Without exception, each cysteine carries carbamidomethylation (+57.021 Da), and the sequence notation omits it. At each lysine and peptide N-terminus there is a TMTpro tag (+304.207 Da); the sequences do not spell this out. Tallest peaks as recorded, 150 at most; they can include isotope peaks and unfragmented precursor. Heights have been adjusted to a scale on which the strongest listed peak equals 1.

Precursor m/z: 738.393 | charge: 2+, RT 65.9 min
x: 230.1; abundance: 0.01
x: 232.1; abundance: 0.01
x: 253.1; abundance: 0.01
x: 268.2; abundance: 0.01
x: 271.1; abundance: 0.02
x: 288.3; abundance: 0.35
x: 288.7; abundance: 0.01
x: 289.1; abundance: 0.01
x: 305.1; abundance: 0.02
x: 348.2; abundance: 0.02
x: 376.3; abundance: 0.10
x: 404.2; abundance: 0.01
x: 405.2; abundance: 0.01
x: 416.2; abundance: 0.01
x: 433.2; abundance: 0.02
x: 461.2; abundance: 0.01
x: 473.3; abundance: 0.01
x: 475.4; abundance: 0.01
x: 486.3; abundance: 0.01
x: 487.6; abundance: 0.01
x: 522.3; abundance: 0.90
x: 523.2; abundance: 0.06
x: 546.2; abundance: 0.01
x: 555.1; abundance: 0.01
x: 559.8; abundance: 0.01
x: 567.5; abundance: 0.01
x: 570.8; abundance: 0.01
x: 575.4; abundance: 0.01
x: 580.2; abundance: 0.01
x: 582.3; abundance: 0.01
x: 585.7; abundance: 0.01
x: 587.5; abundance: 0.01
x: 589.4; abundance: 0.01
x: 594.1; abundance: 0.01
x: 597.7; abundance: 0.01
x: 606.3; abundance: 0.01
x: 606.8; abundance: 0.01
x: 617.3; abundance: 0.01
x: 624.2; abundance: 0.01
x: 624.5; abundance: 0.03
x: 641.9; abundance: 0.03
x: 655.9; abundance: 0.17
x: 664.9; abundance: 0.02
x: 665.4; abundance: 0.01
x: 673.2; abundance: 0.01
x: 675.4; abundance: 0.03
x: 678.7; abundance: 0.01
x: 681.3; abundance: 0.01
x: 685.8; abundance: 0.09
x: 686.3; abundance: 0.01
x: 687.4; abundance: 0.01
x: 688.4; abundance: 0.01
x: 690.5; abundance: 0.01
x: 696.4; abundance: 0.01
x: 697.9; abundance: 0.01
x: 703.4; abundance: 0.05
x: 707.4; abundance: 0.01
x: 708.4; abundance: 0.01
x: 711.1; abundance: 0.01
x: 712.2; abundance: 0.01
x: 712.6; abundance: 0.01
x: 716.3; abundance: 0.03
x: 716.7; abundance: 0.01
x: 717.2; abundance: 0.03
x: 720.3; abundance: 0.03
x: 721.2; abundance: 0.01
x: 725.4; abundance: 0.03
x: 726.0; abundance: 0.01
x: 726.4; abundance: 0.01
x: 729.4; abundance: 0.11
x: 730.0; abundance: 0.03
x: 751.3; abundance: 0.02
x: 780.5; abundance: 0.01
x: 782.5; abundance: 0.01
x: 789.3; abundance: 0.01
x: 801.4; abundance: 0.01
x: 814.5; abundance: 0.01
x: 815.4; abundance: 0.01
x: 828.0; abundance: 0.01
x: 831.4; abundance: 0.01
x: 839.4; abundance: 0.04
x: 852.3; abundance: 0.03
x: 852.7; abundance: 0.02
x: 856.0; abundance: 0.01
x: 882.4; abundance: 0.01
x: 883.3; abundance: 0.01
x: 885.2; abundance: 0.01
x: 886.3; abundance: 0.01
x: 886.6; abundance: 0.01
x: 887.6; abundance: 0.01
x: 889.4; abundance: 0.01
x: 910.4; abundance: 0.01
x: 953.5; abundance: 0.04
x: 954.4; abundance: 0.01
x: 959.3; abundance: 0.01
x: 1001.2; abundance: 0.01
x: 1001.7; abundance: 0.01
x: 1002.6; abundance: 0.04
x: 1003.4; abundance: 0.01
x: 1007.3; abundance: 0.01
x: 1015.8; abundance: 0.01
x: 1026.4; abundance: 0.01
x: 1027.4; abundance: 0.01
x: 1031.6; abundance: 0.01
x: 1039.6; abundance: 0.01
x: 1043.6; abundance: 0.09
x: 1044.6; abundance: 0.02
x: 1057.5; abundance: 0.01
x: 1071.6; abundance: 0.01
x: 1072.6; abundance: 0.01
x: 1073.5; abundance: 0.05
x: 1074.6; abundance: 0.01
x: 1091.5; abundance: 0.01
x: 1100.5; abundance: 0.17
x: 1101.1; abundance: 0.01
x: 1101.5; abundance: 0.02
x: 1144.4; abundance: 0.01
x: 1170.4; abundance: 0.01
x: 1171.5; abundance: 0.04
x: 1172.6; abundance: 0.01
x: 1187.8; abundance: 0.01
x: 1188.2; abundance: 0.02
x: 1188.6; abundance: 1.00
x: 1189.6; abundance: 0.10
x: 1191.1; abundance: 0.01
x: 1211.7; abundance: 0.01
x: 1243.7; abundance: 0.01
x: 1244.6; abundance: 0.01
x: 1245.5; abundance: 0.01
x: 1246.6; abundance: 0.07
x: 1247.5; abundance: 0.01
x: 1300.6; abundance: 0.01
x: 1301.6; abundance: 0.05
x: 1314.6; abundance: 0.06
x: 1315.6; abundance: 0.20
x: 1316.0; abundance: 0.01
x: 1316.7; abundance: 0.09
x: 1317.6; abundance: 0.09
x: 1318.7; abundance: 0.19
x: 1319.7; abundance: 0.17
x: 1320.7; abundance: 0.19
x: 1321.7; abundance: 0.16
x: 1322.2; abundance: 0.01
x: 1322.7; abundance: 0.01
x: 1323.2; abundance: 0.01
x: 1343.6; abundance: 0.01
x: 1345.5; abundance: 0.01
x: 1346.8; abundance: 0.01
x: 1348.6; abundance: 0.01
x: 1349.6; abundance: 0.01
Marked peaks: 288.3 y(2); 751.3 y(7); 852.3 y(8); 953.5 y(9); 1100.5 y(10); 376.3 b(1); 624.5 b(3); 725.4 b(4); 839.4 b(6); 1002.6 b(7); 1073.5 b(8); 1188.6 b(9); 1301.6 b(10); 1171.5 b(9)-17; 729.4 precursor-18^2; 954.4 y(9) iso1; 1003.4 b(7) iso1; 1074.6 b(8) iso1; 1172.6 b(9)-17 iso1; 1189.6 b(9) iso1
Potential peptides: {"AFTTGGYADLR": 0.99}
Modified residues: only the fixed ones; Chemical formula: C60[13C]7H103N15[15N]2O20; Theoretical neutral mass: 1474.7741 Da; Share of listed intensity explained: 37%; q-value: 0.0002; Neutral mass: 1474.771 Da; Order taken from the database: none

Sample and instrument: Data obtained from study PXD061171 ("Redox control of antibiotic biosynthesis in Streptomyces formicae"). The sample is from Streptomyces formicae. Recorded for this sample: material: whole-cell biomass; medium: SFM agar; time: 5 days growth. The digest was prepared with trypsin. The mass spectrometer used was Orbitrap Eclipse, with CID as the fragmentation method. Fragment tolerance: 0.5 m/z.